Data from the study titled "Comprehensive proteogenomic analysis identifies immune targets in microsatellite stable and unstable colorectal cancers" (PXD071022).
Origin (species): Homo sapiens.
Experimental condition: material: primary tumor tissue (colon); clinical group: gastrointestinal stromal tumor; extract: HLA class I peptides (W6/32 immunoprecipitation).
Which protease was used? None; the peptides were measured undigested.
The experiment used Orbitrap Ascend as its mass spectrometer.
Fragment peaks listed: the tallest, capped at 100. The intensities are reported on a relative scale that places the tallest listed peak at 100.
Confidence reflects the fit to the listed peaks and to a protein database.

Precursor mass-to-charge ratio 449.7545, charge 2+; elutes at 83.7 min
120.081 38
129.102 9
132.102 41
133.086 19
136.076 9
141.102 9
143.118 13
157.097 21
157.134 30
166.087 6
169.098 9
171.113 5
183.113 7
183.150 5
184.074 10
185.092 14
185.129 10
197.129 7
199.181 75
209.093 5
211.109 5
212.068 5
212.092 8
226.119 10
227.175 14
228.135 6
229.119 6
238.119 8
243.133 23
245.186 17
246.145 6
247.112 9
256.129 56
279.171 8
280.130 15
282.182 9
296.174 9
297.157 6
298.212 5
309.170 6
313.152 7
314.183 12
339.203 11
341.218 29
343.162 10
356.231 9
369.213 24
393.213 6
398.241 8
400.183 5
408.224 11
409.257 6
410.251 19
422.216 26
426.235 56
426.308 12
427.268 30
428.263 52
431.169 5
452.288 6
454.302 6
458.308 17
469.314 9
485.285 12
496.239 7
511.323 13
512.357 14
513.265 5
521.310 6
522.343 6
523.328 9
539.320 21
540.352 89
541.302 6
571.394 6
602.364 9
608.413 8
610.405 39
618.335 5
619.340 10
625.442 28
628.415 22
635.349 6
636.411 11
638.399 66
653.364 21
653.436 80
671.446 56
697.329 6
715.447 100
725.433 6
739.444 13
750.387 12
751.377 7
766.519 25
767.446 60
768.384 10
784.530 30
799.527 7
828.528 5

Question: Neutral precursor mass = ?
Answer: The neutral mass is 897.494 Da, from (m/z − 1.00728) × 2.

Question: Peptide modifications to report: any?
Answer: The answer is no.

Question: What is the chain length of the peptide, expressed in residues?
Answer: 9 residues.

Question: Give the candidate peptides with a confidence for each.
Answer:
#1 SPAIGLNNL: very strong, 99%

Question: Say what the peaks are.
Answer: 132.102 -> y1 | 157.097 -> a2 | 185.092 -> b2 | 228.135 -> a3 | 229.119 -> y2-NH3 | 238.119 -> b3-H2O | 246.145 -> y2 | 256.129 -> b3 | 341.218 -> a4 | 343.162 -> y3-NH3 | 369.213 -> b4 | 398.241 -> a5 | 408.224 -> b5-H2O | 426.235 -> b5 | 511.323 -> a6 | 513.265 -> y5-NH3 | 521.310 -> b6-H2O | 539.320 -> b6 | 635.349 -> b7-H2O | 653.364 -> b7

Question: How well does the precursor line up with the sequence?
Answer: The calculated m/z comes out at 449.7533, for an error of +2.7 ppm.

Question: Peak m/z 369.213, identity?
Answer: At m/z 369.213 the ion is b4, which denotes the first 4 residues (SPAI), charge 1+.